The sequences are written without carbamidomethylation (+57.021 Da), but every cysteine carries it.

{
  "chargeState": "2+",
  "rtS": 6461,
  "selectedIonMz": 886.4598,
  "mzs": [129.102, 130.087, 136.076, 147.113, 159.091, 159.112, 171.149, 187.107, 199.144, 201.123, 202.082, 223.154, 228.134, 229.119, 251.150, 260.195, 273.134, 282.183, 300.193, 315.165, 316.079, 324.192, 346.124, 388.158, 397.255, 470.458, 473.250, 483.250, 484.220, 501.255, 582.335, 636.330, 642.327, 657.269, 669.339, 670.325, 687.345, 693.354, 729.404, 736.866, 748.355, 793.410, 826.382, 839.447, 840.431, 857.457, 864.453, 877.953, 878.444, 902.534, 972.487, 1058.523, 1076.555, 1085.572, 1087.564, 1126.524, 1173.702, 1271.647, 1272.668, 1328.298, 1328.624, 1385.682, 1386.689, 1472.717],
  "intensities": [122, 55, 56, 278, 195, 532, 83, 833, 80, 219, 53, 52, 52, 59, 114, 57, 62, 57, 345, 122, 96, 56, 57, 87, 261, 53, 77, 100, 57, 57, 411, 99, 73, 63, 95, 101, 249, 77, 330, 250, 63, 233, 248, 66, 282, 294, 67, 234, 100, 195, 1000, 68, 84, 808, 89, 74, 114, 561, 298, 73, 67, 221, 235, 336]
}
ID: SVLSNWIDQFGQHIK (0.99)
Mods: none; Elemental formula: C81H122N22O23; Calculated mass: 1770.9053 Da; Precursor mass error: -0.2 ppm; Backbone bonds with an ion: 12 of 14; Organism: Homo sapiens; Measured neutral mass: 1770.905 Da
Assignments: 129.102 y1-H2O, 130.087 y1-NH3, 147.113 y1, 159.091 immonium W, 159.112 a2, 187.107 b2, 201.123 int(LS), 202.082 int(SN), 223.154 int(HI-CO), 229.119 int(ID), 251.150 int(HI), 260.195 y2, 282.183 b3-H2O, 300.193 b3, 315.165 int(LSN), 388.158 int(SNW), 397.255 y3, 483.250 b5-H2O, 582.335 y5, 636.330 y10++, 669.339 b6-H2O, 670.325 b6-NH3, 687.345 b6, 693.354 y11++, 729.404 y6, 736.866 y12++, 748.355 b13-NH3++, 793.410 y13++, 840.431 y7-NH3, 857.457 y7, 877.953 parent-NH3++, 972.487 y8, 1085.572 y9, 1271.647 y10, 1385.682 y11, 1386.689 y11 isotope, 1472.717 y12

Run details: Origin (species): Homo sapiens. Conditions of this sample: method: label-free. The peptide ions were fragmented by HCD.